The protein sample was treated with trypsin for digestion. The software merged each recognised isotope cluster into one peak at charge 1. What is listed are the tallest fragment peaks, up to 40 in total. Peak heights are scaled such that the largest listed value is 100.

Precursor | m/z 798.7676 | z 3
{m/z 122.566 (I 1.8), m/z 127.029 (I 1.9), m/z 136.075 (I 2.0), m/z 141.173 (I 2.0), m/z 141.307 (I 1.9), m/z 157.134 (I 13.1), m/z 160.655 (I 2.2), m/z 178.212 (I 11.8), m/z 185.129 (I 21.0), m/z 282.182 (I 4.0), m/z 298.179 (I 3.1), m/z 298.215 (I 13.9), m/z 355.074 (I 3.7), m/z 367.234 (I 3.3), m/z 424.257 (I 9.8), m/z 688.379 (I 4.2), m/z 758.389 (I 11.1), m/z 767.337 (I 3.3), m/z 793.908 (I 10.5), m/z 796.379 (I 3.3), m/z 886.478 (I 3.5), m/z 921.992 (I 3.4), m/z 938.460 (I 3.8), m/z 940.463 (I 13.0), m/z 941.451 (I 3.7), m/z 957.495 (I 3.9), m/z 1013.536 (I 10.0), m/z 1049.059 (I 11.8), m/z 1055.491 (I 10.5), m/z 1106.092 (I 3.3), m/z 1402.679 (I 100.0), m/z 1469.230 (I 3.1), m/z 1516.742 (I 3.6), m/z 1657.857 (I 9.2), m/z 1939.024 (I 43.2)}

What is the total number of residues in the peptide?
Residues: 23.

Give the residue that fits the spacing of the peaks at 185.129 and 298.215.
It works out to 113.086, which fits leucine or isoleucine (L/I) (residue mass 113.084).

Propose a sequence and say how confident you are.
ALLASPALAALPLHDHDTVQANR
Reliability: 99%
Could also be: nothing close

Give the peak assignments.
a2 (157.134), b2 (185.129), int PAL (282.182), b3 (298.215), int PALAA (424.257), y6 (688.379), y13++ (758.389), y14++ (793.908), y8 (940.463), y19++ (1013.536), y20++ (1049.059), y9 (1055.491), y12 (1402.679), y15 (1657.857), y18 (1939.024)

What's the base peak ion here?
m/z 1402.679 is labelled y12, which refers to the last 12 residues (PLHDHDTVQANR), charge 1+.